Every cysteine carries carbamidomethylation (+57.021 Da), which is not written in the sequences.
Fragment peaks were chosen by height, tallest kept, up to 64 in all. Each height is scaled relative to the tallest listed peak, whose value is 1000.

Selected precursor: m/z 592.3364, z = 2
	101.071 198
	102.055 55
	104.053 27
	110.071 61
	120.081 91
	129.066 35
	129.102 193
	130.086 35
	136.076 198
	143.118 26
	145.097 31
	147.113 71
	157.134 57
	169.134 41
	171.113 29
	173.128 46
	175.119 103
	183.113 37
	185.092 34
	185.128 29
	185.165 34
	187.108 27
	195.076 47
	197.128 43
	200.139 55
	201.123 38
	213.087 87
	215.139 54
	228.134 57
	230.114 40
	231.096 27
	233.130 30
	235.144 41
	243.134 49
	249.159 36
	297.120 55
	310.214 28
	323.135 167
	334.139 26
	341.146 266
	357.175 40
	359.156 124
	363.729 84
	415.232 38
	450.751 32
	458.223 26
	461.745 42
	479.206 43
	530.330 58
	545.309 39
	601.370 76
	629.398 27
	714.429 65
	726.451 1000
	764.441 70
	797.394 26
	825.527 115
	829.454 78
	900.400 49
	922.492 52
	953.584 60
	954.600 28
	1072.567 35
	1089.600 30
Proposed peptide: ETQVPVLIER (0.99)
Monoisotopic mass: 1182.6608 Da; Precursor mass error: -2.2 ppm; Intensity explained: 51%; Bond coverage: 6 of 9; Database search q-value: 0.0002; Measured neutral mass: 1182.658 Da; Order taken from the database: E1-T2, L7-E9
Explained peaks: 101.071 (imm(Q)), 102.055 (a1), 169.134 (int(VP-CO)), 175.119 (y1), 197.128 (int(VP)), 200.139 (int(QV-CO)), 213.087 (b2-H2O), 215.139 (int(IE-CO)), 228.134 (int(QV)), 230.114 (int(TQ)), 231.096 (b2), 243.134 (int(IE)), 310.214 (int(PVL)), 341.146 (b3-H2O), 359.156 (b3), 363.729 (y6 2+), 458.223 (b4), 530.330 (y4), 629.398 (y5), 726.451 (y6), 953.584 (y8)

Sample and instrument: The protein sample was treated with trypsin for digestion. Spectra were acquired by HCD fragmentation; the instrument was Orbitrap Exploris 480.